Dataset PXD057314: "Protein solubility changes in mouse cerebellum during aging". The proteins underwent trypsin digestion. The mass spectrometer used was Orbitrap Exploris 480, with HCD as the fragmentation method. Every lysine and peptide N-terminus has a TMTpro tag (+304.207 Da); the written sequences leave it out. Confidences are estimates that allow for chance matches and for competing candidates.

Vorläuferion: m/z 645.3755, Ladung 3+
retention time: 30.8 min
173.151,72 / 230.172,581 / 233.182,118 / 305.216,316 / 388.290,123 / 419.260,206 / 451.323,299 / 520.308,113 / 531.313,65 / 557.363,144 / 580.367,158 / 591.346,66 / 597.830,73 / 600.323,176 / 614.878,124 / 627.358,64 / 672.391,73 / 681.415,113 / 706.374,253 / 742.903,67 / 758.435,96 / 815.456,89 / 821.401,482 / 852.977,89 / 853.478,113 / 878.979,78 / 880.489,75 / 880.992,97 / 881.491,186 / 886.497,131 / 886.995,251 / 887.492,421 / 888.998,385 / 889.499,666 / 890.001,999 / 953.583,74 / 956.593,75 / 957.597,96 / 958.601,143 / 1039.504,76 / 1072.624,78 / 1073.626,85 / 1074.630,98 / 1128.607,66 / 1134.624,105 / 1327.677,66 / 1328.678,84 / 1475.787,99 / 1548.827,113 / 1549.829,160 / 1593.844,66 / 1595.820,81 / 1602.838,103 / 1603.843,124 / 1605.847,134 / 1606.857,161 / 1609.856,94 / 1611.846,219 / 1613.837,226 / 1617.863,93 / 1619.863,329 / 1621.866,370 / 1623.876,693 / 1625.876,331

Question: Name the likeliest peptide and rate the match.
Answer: NTADDKTEK (confidence 99%)

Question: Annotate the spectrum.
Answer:
305.216,tag ion
419.260,b1
451.323,y1
520.308,b2
557.363,y4²⁺
580.367,y2
591.346,b3
614.878,y5²⁺
627.358,b6²⁺
672.391,y6²⁺
681.415,y3
706.374,b4
758.435,y8²⁺
821.401,b5

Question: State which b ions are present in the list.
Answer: b1, b2, b3, b4, b5 and b6.

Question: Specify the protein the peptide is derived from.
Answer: ubiquitinyl hydrolase 1 (Usp31, E9Q6Y8), residues 1259 to 1267.